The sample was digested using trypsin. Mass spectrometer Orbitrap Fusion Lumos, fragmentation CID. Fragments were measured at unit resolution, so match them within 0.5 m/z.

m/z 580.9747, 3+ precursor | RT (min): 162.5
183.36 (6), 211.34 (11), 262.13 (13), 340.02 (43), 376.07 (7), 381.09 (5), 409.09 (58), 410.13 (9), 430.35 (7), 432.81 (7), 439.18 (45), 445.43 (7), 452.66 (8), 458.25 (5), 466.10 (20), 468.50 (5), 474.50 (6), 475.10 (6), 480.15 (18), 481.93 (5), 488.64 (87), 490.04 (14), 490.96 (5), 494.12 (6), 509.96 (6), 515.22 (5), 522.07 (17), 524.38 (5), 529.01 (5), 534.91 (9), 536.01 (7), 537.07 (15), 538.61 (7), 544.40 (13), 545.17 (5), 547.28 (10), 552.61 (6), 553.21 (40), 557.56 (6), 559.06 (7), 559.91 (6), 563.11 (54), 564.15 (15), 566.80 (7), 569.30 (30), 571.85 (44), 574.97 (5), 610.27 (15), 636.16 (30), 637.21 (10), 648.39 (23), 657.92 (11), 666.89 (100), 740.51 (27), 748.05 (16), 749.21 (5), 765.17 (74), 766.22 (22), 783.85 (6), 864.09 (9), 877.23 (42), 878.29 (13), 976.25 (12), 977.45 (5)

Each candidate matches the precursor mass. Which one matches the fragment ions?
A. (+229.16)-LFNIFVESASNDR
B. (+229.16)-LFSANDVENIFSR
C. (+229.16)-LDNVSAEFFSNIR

(B)
The b and y ions that match come to 6 for A, 12 for B and 5 for C.

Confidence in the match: 99%
Marked peaks: 666.89 b10++; 488.64 b7++; 765.17 y6; 409.09 y3; 439.18 b6++; 877.23 b6; 553.21 b8++; 636.16 y5; 740.51 b11++; 648.39 b4; 766.22 y6 13C; 522.07 y4; 610.27 b9++; 490.04 y8++ or b2; 262.13 y2; 878.29 b6 13C; 544.40 b8-H2O++; 976.25 b7; 657.92 b10-H2O++; 637.21 y5 13C; 547.28 y9++; 410.13 y3 13C; 864.09 y7; 432.81 y7++; 783.85 b12++; 574.97 precursor-H2O+++